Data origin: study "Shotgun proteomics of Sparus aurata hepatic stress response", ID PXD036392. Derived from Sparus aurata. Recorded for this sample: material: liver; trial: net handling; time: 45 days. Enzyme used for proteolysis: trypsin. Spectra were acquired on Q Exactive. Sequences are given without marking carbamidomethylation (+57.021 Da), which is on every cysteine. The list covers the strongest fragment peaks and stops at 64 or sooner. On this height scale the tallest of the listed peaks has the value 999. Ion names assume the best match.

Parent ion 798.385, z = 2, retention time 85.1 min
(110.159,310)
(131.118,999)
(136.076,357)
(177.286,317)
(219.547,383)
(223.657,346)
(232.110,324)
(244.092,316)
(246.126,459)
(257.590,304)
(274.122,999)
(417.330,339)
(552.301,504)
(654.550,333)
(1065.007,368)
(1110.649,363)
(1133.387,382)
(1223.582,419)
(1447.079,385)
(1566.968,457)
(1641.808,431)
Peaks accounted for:
- y4+, 552.301
- y11+, 1223.582
- b2+ +LC, 274.122
- a2+, 246.126
- Y immonium, 136.076
First choice: LCVEEDGGALLYEK - 60%